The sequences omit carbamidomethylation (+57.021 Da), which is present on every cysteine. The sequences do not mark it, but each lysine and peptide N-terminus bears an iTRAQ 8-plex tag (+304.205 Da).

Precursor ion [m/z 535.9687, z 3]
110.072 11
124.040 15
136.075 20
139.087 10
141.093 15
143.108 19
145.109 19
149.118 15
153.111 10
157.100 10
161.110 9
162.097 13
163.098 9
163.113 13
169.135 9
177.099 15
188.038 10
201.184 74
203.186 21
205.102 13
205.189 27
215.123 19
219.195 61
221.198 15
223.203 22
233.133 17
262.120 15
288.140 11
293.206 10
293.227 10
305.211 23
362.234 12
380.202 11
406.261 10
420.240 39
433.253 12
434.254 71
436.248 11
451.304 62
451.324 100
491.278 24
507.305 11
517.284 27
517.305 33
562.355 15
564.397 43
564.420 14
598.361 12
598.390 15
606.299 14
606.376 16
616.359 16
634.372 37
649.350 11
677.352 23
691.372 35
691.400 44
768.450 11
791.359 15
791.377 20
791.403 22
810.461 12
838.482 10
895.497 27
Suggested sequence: ETVGFGM(ox)LK (99%)
Modifications: oxidation on M7; Theoretical neutral mass: 1604.9057 Da; Share of listed intensity explained: 32%; Bond coverage: 7 of 8; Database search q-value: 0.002; Protein match: Late endosomal/lysosomal adaptor, MAPK and MTOR activator 2 (LAMTOR2, A0ABI7WPT5); Residues: 186-194; Protein's organism: Felis catus; Observed mass: 1604.884 Da; Residues the ladder does not order: T2-V3
Fragment annotation: 451.324 y1 | 434.254 b1 | 691.400 b4 | 564.397 y2 | 634.372 b3 | 517.284 b2-H2O | 895.497 b6 | 305.211 tag ion | 606.376 a3 | 616.359 b3-H2O | 262.120 internal GFG | 507.305 a2 | 768.450 y4 | 406.261 a1

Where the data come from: Species of origin: Felis catus. Conditions of this sample: time: 7 days post-infection. Proteins were cut into peptides with trypsin. Analysis was carried out on TripleTOF 5600.